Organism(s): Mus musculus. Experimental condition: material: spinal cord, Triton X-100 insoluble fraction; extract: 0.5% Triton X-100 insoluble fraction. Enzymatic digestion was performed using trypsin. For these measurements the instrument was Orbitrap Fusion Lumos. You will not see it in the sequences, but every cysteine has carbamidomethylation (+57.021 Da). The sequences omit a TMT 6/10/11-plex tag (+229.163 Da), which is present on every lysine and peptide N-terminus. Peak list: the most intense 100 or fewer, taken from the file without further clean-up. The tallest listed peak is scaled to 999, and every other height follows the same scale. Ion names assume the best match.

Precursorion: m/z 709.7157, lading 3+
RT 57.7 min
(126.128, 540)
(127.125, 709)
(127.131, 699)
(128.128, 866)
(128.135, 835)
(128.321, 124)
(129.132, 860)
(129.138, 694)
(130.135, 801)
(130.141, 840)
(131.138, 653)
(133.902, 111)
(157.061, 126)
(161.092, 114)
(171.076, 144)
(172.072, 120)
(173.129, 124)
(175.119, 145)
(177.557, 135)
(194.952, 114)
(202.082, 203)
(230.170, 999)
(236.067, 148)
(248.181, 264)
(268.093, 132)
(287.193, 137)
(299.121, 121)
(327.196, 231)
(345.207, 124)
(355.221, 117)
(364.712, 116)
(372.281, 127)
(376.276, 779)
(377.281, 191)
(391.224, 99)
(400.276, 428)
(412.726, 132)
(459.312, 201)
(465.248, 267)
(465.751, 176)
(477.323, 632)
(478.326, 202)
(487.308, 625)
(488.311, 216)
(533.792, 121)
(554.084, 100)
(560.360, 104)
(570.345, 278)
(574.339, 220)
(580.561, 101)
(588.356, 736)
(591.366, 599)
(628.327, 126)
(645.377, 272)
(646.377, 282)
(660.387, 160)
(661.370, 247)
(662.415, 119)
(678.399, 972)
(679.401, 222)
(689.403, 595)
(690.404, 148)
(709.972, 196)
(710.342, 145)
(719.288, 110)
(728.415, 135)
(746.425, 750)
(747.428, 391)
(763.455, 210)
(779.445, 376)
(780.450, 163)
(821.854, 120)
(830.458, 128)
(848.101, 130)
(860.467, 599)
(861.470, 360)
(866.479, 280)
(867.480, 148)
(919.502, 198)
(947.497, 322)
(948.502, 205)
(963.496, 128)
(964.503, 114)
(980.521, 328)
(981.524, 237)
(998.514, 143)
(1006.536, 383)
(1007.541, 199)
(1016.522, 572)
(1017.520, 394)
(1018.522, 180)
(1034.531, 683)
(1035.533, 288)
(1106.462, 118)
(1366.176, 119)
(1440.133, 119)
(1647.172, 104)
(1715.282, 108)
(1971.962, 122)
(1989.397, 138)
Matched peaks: [(376.276, "y_1 +K"), (477.323, "y_2 +T"), (591.366, "y_3 +N"), (678.399, "y_4 +S"), (779.445, "y_5 +T"), (866.479, "y_6 +S"), (980.521, "y_7 +N"), (287.193, "b_1 +G"), (400.276, "b_2 +L"), (487.308, "b_3 +S"), (588.356, "b_4 +T"), (689.403, "b_5 +T"), (746.425, "b_6 +G"), (860.467, "b_7 +N"), (947.497, "b_8 +S"), (1034.531, "b_9 +S"), (574.339, "y_3-NH3"), (660.387, "y_4-H2O"), (661.370, "y_4-NH3"), (963.496, "y_7-NH3"), (570.345, "b_4-H2O"), (728.415, "b_6-H2O"), (1016.522, "b_9-H2O"), (372.281, "a_2"), (459.312, "a_3"), (560.360, "a_4"), (919.502, "a_8"), (1006.536, "a_9"), (172.072, "int(GN)"), (202.082, "int(NS)"), (230.170, "whole tag"), (126.128, "reporter ion"), (127.125, "reporter ion"), (127.131, "reporter ion"), (128.128, "reporter ion"), (128.135, "reporter ion"), (129.132, "reporter ion"), (129.138, "reporter ion"), (130.135, "reporter ion"), (130.141, "reporter ion"), (131.138, "reporter ion"), (377.281, "y_1 13C"), (478.326, "y_2 13C"), (488.311, "b_3 13C"), (679.401, "y_4 13C"), (690.404, "b_5 13C"), (747.428, "b_6 13C"), (780.450, "y_5 13C"), (861.470, "b_7 13C"), (867.480, "y_6 13C"), (948.502, "b_8 13C"), (964.503, "y_7-NH3 13C"), (981.524, "y_7 13C"), (1007.541, "a_9 13C"), (1017.520, "b_9-H2O 13C"), (1018.522, "b_9-H2O 13C2"), (1035.533, "b_9 13C")]
Proposed peptide: GLSTTGNSSLNSTSNTK
Est. probability: 99%
Modifications: only the fixed ones
Monoisotopic mass: 2126.1221 Da
Precursor error: +1.5 ppm
Matched intensity: 80%
Bonds covered: 16 of 16
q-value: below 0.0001
Protein's organism: Mus musculus
Order taken from the database: none